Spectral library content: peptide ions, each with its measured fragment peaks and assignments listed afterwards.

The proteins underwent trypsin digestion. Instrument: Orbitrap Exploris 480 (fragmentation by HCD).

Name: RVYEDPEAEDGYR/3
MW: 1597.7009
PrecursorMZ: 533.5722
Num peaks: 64
102.055 28 immonium E
104.053 6
110.071 6
113.071 29
115.087 6
120.081 6 b2-NH3²⁺
124.039 19
129.102 59
130.087 6
136.076 11 immonium Y
141.066 7
145.097 8
147.113 12
161.074 13
173.092 9 internal-EA-CO
173.128 11
175.119 18 y1
188.037 7
189.069 7
199.108 8 internal-PE-CO
201.087 6 internal-EA
201.123 9
205.064 6
207.124 12
227.103 16 internal-PE
235.119 11
240.134 7
380.685 6 b6²⁺
395.204 27 y3
419.241 8 b3
459.701 7 y8-H2O²⁺
468.707 13 y8²⁺
506.314 10
510.231 24 y4
512.228 7
516.287 6
548.283 15 b4
562.293 9
569.247 6
627.297 13
628.301 13
639.273 28 y5
645.302 6 b5-H2O
646.295 6
663.310 100 b5
677.320 13
697.819 6
698.317 6
705.815 9
710.310 51 y6
731.406 8
741.383 6
760.361 12 b6
806.367 10
821.338 11 y7-H2O
839.355 12 y7
855.428 6
856.419 7
866.393 13
889.407 27 b7
936.410 6 y8
937.406 7 y8+i
953.422 15
960.442 7 b8
Chance of being right: 0.99

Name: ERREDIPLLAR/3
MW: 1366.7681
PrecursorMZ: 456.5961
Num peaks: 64
101.071 12
102.055 12 a1
104.053 54
110.071 8
120.081 67
129.102 79
130.087 13
136.076 29
143.118 17
147.113 29
157.133 11
158.092 7 y1-NH3
159.112 7
171.113 10
175.119 39 y1
185.165 13
187.108 12
187.143 8
188.074 14
197.128 8
199.180 9
207.113 100
209.091 9
233.096 28
233.163 11
235.108 29
237.123 13
244.165 19
261.090 10
275.209 7
285.193 10 y5²⁺
288.204 8
307.672 9
322.187 29
335.151 8 b5-NH3²⁺
343.664 98 b5²⁺
363.187 10
400.207 10 b6²⁺
413.581 10 y10³⁺
439.218 7
450.593 15 p-H2O³⁺
472.324 8 y4
505.276 7 b8²⁺
536.299 13
561.817 8 b9²⁺
564.304 10
569.377 29 y5
577.284 16
578.278 46
635.326 8
650.326 25
651.318 62
669.286 12
677.346 66
682.462 28 y6
684.367 10
756.394 7
779.365 9
780.365 42
798.366 12
812.430 8
842.510 9
871.427 15
1025.464 12
Chance of being right: 0.99

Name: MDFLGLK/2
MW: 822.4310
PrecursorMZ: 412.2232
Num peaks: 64
104.053 100 immonium M
110.071 8
112.087 6
115.086 5
120.081 38 immonium F
129.102 23 y1-H2O
130.086 11 y1-NH3
136.075 8
141.102 4
143.117 8 internal-LG-CO
147.113 27 y1
158.092 7
169.097 6
171.112 12 internal-LG
173.092 7
174.058 7
175.119 20
183.112 5
185.129 5
185.164 4
186.123 10
187.144 5
197.165 11
198.087 4
199.180 10
200.140 10
201.069 11
201.123 6
211.180 6
217.136 5
219.079 13 a2
225.159 18
227.175 7
228.133 7
239.175 12
240.097 6
247.075 18 b2
253.225 4
260.197 9 y2
263.103 5 internal-DF
270.181 6
303.660 7
311.135 4
317.218 25 y3
318.181 6 internal-FLG
324.228 12
338.244 5
341.219 6
388.222 6
403.721 4
404.216 41
430.303 13 y4
433.208 10 internal-DFLG
521.282 8
546.294 5
551.316 4
577.371 37 y5
579.304 11
595.344 11
622.344 10
650.343 10
668.351 16
692.397 86 y6
765.409 8
Chance of being right: 0.99